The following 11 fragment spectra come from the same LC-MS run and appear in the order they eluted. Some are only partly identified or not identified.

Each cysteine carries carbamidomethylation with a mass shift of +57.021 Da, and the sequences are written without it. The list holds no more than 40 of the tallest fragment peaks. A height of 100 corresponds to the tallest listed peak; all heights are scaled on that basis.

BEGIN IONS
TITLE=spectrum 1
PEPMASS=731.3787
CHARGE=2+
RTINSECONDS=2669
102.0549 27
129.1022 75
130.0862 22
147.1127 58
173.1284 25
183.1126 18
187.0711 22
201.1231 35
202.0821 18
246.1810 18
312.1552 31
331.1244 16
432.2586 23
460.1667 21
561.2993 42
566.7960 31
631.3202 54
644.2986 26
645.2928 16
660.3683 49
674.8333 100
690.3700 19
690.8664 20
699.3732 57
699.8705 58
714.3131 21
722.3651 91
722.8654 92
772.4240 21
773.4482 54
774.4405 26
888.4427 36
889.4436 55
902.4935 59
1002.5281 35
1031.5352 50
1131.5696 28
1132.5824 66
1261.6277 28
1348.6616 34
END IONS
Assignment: ISETEELVEREK (99%)
PTMs: none; Formula: C61H104N16O25; Intensity explained: 67%; Cleavages seen: 10 of 11
Fragment matches:
ion	m/z
E immonium	102.0549
y1-H2O	129.1022
y1-NH3	130.0862
y1	147.1127
a2	173.1284
b2-H2O	183.1126
b2	201.1231
b3-H2O	312.1552
y3	432.2586
y4	561.2993
y9²⁺	566.7960
y10²⁺	631.3202
y5	660.3683
y11²⁺	674.8333
prec-H2O²⁺	722.3651
prec-NH3²⁺	722.8654
y6	773.4482
y7	902.4935
y8	1031.5352
y9	1132.5824
y10	1261.6277
y11	1348.6616

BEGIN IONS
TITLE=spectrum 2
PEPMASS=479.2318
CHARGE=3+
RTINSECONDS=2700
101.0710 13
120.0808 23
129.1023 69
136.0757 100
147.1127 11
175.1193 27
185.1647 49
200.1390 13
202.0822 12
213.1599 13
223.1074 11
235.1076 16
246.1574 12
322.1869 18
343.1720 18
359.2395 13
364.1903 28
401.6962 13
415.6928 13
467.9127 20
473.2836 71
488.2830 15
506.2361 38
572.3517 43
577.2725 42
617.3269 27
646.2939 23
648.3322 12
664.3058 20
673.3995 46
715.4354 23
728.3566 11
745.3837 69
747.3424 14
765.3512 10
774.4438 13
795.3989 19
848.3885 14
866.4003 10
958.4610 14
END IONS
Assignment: YSNLYFNDSKGK (90%)
PTMs: none; Formula: C65H94N16O21; Intensity explained: 25%; Cleavages seen: 4 of 11
Fragment matches:
ion	m/z
F immonium	120.0808
y1-H2O	129.1023
Y immonium	136.0757
y1	147.1127
a2	223.1074
y6	648.3322
y7	795.3989
y8	958.4610
Likely also present: RADYASTTVNIAR, charge 3, m/z 479.92; its peaks: y1 175.1193, y2 246.1574, b3 343.1720, y3 359.2395, y4 473.2836, b4 506.2361, y5 572.3517, b5 577.2725, b6 664.3058, y6 673.3995, b7 765.3512, y7 774.4438, b8 866.4003

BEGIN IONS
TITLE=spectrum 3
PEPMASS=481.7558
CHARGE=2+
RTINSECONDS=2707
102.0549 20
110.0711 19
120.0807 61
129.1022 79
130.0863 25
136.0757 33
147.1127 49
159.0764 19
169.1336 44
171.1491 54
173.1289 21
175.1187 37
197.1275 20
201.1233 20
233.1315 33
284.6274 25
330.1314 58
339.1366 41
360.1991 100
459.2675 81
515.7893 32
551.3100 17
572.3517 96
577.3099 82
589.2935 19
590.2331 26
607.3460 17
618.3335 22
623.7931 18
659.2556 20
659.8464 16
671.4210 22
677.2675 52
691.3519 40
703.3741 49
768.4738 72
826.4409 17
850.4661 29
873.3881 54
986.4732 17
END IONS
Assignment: TGLNPYAAR (90%)
PTMs: none; Formula: C42H67N13O13; Intensity explained: 13%; Cleavages seen: 4 of 8
Fragment matches:
ion	m/z
Y immonium	136.0757
b2	159.0764
y1	175.1187
y5	577.3099
y6	691.3519
Likely also present: RGDM(ox)NSPVLVGGAR, charge 3, m/z 482.25; its peaks: y4 360.1991, y5 459.2675, y6 572.3517, b5 590.2331, y7 671.4210, b6 677.2675, y8 768.4738, b8 873.3881, b9 986.4732

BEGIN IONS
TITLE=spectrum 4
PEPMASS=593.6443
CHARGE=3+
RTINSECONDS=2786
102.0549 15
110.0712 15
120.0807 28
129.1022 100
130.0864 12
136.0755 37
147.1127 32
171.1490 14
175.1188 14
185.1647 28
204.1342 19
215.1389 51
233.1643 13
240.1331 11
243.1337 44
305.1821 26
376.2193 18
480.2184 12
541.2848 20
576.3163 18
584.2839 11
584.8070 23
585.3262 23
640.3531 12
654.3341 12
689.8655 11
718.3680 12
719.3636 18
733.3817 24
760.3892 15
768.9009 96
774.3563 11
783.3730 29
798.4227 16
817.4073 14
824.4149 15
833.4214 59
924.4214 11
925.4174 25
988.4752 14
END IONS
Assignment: IEASSGLSKEEIEKMK (90%)
PTMs: none; Formula: C75H131N19O28S; Intensity explained: 48%; Cleavages seen: 5 of 15
Fragment matches:
ion	m/z
E immonium	102.0549
y1-H2O	129.1022
y1-NH3	130.0864
y1	147.1127
a2	215.1389
b2	243.1337
y12²⁺	689.8655
y13²⁺	733.3817
y6-NH3	760.3892
y14²⁺	768.9009
y15-H2O²⁺	824.4149
y15²⁺	833.4214

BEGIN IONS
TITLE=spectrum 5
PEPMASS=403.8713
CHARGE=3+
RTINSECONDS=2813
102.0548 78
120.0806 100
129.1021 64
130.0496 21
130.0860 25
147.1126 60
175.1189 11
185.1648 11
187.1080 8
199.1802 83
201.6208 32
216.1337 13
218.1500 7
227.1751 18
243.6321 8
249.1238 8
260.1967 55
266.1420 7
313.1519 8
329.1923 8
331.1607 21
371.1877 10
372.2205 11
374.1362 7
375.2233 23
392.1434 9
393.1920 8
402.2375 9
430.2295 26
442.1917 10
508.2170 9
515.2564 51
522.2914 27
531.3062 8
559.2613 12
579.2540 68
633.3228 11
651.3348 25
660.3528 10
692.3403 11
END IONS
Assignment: SKDVEEFDIK (99%)
PTMs: none; Formula: C53H84N12O20; Intensity explained: 57%; Cleavages seen: 8 of 9
Fragment matches:
ion	m/z
E immonium	102.0548
F immonium	120.0806
y1-H2O	129.1021
y1-NH3	130.0860
y1	147.1126
b2	216.1337
y2	260.1967
b3-H2O	313.1519
b3	331.1607
int. EFD-H2O	374.1362
y3	375.2233
int. EFD	392.1434
a4	402.2375
b4	430.2295
y4	522.2914
y5-H2O	633.3228
y5	651.3348

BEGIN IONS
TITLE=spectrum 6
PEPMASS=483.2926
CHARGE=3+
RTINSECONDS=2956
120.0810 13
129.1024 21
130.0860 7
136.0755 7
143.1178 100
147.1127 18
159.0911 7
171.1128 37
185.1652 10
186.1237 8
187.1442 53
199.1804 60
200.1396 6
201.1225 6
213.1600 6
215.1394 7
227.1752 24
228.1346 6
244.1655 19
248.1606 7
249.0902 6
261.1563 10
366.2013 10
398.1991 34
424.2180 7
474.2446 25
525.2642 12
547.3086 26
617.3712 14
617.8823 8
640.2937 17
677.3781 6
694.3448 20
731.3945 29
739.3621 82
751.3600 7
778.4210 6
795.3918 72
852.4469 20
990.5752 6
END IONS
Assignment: TINILVHKDAVPK (90%)
PTMs: none; Formula: C66H114N18O18; Intensity explained: 17%; Cleavages seen: 3 of 12
Fragment matches:
ion	m/z
y1-H2O	129.1024
y1-NH3	130.0860
y1	147.1127
a2	187.1442
b2	215.1394
y2	244.1655
y11²⁺	617.3712
Likely also present: IIVDTYGGK, charge 2, m/z 483.27; its peaks: b2 227.1752, y3 261.1563, y4 424.2180, y5 525.2642, y6 640.2937, y7 739.3621, y8 852.4469

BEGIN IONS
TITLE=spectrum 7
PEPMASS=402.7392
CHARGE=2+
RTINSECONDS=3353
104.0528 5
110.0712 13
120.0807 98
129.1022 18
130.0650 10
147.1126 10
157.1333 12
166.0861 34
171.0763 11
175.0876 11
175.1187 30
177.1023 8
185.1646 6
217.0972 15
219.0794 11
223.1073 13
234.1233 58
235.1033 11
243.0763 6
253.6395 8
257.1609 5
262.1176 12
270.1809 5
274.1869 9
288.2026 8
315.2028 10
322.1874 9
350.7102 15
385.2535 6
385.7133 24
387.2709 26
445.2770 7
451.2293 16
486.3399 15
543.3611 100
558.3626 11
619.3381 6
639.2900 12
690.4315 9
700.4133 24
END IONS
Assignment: NFGVIVR (99%)
PTMs: none; Formula: C37H61N11O9; Intensity explained: 51%; Cleavages seen: 6 of 6
Fragment matches:
ion	m/z
F immonium	120.0807
y1	175.1187
a2	234.1233
y2-NH3	257.1609
b2	262.1176
int. GVI	270.1809
y2	274.1869
y3	387.2709
y4	486.3399
y5	543.3611
y6	690.4315

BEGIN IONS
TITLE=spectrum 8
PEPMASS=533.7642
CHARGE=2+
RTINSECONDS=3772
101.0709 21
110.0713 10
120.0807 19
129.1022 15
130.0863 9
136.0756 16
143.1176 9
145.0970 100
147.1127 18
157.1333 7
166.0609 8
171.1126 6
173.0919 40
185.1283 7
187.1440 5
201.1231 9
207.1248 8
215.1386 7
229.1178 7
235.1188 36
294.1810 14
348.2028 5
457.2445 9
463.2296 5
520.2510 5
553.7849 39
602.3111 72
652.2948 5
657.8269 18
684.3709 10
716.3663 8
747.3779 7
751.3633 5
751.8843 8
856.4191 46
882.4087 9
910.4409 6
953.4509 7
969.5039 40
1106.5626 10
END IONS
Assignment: IAMVDADGFK (90%)
PTMs: none; Formula: C47H75N11O15S; Intensity explained: 17%; Cleavages seen: 6 of 9
Fragment matches:
ion	m/z
F immonium	120.0807
y1-H2O	129.1022
y1-NH3	130.0863
y1	147.1127
a2	157.1333
b2	185.1283
y2	294.1810
y6	652.2948
y7	751.3633
y8	882.4087
y9	953.4509

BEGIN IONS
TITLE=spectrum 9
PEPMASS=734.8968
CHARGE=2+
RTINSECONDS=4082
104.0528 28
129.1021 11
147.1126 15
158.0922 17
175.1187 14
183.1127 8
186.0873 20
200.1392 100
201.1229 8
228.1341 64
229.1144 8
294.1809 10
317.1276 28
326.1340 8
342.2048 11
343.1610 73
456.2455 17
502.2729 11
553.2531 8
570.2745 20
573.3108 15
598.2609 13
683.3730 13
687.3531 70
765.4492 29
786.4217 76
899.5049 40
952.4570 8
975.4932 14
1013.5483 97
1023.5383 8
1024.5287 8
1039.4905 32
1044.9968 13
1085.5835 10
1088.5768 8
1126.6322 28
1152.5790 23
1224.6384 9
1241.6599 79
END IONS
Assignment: NIDINLVNAQQAR (75%); or NIDLNLVNAQQAR (25%)
These differ only by I and L, which have the same mass.
Fragment matches (first sequence):
ion	m/z
y1-NH3	158.0922
y1	175.1187
a2	200.1392
b2	228.1341
b3-NH3	326.1340
int. IDI	342.2048
b3	343.1610
b4	456.2455
y4	502.2729
y5	573.3108
b6	683.3730
y6	687.3531
y7	786.4217
y8	899.5049
y9	1013.5483
y10	1126.6322
y11-NH3	1224.6384
y11	1241.6599
Likely also present: NAMLSNM(ox)ACSLIK, charge 2, m/z 734.85; its peaks: y1 147.1126, b2 186.0873, b3 317.1276, y8 952.4570, y9 1039.4905, y10 1152.5790

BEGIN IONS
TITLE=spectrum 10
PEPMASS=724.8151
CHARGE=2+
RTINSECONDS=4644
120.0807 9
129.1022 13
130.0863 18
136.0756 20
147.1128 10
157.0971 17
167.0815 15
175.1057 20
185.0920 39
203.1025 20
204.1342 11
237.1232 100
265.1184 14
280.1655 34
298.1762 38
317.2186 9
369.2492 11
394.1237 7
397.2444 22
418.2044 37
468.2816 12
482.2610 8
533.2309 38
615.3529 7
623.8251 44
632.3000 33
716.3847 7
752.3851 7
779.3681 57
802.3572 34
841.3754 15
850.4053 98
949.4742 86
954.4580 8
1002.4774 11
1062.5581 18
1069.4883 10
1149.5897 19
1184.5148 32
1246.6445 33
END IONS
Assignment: TYDDLDYDMLGK (99%)
PTMs: none; Formula: C63H93N13O24S; Intensity explained: 26%; Cleavages seen: 7 of 11
Fragment matches:
ion	m/z
y1-H2O	129.1022
y1-NH3	130.0863
Y immonium	136.0756
y1	147.1128
y2	204.1342
a2	237.1232
b2	265.1184
y3	317.2186
int. YDD	394.1237
y7	841.3754
y8	954.4580
y9	1069.4883
y10	1184.5148
Likely also present: TTPSIVAFVDGGER, charge 2, m/z 724.87; its peaks: b2 203.1025, y4 418.2044, y5 533.2309, y6 632.3000, y7 779.3681, y8 850.4053, y9 949.4742, y10 1062.5581, y11 1149.5897, y12 1246.6445

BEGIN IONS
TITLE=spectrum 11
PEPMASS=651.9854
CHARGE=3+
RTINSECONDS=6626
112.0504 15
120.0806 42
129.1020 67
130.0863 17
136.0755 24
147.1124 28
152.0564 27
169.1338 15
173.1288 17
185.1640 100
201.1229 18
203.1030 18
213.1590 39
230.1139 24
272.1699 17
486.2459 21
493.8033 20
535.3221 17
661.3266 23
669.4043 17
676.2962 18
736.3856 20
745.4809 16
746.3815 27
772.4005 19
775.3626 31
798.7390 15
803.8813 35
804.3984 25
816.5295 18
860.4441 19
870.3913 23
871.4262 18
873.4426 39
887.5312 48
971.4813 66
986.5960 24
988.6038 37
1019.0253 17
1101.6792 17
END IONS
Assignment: (pyro)-QPLQCIM(ox)IPVVDEEQR (90%)
PTMs: cyclisation to pyroglutamate on the N-terminus and oxidation on M7; Formula: C83H136N22O28S2; Intensity explained: 18%; Cleavages seen: 5 of 15; Species: Bacteroides intestinalis
Fragment matches:
ion	m/z
y8²⁺	486.2459
y5	676.2962
y6	775.3626
b7	870.3913
y14²⁺	873.4426
y8	971.4813

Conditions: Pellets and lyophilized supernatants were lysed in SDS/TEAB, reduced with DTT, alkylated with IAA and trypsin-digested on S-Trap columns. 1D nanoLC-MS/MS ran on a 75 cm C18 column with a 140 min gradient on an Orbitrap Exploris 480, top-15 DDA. Protease for the digest: trypsin. Setup: Orbitrap Exploris 480, HCD.